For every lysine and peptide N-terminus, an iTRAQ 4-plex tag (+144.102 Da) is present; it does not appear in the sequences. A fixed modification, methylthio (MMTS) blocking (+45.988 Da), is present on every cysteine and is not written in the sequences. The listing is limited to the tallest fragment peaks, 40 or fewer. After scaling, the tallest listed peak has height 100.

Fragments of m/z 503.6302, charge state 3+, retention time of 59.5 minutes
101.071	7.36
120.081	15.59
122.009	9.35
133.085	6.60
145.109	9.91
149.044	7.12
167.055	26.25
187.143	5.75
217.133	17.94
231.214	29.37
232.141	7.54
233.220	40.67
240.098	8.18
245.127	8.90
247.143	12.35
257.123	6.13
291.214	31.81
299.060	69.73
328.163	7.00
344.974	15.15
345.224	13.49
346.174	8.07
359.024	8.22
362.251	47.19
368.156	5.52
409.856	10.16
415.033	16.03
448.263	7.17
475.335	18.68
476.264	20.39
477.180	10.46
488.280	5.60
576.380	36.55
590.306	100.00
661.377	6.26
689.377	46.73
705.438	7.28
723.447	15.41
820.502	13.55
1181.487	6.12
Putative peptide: SLMNVPFTLAK
Est. probability: 99%
PTMs: only the fixed ones
Chemical formula: C64[13C]6H117N15[15N]2O17S
Theoretical neutral mass: 1507.8676 Da
Error: +0.8 ppm
Cleavages seen: 10 of 10
Neutral mass: 1507.869 Da
Explained peaks:
101.071	7.36 "?"
120.081	15.59 "imm F"
122.009	9.35 "?"
133.085	6.60 "?"
145.109	9.91 "whole tag"
149.044	7.12 "?"
167.055	26.25 "?"
187.143	5.75 "?"
217.133	17.94 "int. PF-CO"
231.214	29.37 "?"
232.141	7.54 "b1"
233.220	40.67 "?"
240.098	8.18 "?"
245.127	8.90 "int. PF"
247.143	12.35 "?"
257.123	6.13 "?"
291.214	31.81 "y1"
299.060	69.73 "?"
328.163	7.00 "int. PFT-H2O"
344.974	15.15 "?"
345.224	13.49 "b2"
346.174	8.07 "int. PFT"
359.024	8.22 "?"
362.251	47.19 "y2"
368.156	5.52 "?"
409.856	10.16 "?"
415.033	16.03 "?"
448.263	7.17 "?"
475.335	18.68 "y3"
476.264	20.39 "b3"
477.180	10.46 "?"
488.280	5.60 "?"
576.380	36.55 "y4"
590.306	100.00 "b4"
661.377	6.26 "a5"
689.377	46.73 "b5"
705.438	7.28 "y5-H2O"
723.447	15.41 "y5"
820.502	13.55 "y6"
1181.487	6.12 "?"

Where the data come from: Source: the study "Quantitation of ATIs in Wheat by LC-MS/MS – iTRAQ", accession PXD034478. The study's record names Triticum aestivum and Triticum turgidum subsp. durum. The sample: material: wholemeal flour (grain); extract: total extractable protein (50% 1-propanol, Tris-HCl, DTT), tryptic peptides; itraq mix: control cultivar (114, 116) and ATI-silenced line (115, 117). Digestion enzyme: trypsin. Instrument of acquisition: Q Exactive HF.